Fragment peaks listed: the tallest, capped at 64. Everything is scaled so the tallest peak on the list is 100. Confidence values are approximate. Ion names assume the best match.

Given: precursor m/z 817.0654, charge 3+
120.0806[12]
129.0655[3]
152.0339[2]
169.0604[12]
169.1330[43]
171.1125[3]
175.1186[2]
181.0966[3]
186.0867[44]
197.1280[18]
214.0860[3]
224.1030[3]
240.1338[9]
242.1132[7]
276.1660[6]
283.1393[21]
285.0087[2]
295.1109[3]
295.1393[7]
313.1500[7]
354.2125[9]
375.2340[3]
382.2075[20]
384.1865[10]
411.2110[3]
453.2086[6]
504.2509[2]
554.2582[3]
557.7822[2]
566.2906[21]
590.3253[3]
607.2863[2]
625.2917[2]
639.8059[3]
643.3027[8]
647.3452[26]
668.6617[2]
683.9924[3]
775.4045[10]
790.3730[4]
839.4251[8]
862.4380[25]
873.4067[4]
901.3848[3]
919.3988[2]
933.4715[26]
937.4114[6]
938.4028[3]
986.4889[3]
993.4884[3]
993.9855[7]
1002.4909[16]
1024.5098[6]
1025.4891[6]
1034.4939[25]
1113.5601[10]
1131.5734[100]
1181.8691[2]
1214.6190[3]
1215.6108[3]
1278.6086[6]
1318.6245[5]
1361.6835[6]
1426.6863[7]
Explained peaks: y1 at 175.1186 | y2 at 276.1660 | y3 at 375.2340 | y5 at 590.3253 | y6 at 647.3452 | y7 at 775.4045 | y8 at 862.4380 | y9 at 933.4715 | y11 at 1131.5734 | y11^2 at 566.2906 | y12 at 1278.6086 | y12^2 at 639.8059 | y21^2 at 1034.4939 | b2 at 186.0867 | b3 at 283.1393 | b4 at 382.2075 | b12 at 1024.5098 | y11-H2O at 1113.5601 | y11-NH3^2 at 557.7822 | y13-CH4SO at 1361.6835 | y15-H2O^2 at 790.3730 | y21-CH4SO^2 at 1002.4909 | y21-H2O^2 at 1025.4891 | b2-NH3 at 169.0604 | a4 at 354.2125 | PV-CO internal at 169.1330 | PV internal at 197.1280 | PGS-H2O internal at 224.1030 | PGS internal at 242.1132 | FM(+15.99) internal at 295.1109 | PGSA internal at 313.1500 | PGSAA internal at 384.1865 | imm. F at 120.0806
What it could be:
1. GQPVPGSAASTAFM(+15.99)PTASQGSQVTR: 0.99
Theoretical neutral mass: 2448.1703 Da
Precursor error: +1.6 ppm
Backbone bonds with an ion: 14 of 24
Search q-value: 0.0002
Source protein: Porin domain-containing protein (THSYN_28225, A0A2K8UHC5)
Residues the ladder does not order: G1-Q2, P5-A12, P15-T16, S21-Q22

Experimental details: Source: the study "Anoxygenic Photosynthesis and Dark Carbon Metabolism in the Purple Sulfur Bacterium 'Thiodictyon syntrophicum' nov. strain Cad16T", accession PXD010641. The sample was prepared from Candidatus Thiodictyon syntrophicum str. Cad16. Conditions of this sample: strain: Cad16T; genome: GCA_002813775.1; material: cells from in situ dialysis bag culture; medium: autotrophic Pfennig's medium II; setting: Lake Cadagno chemocline, in situ. Proteins were subjected to digestion with trypsin. Fragment spectra were generated by HCD and measured on Q Exactive.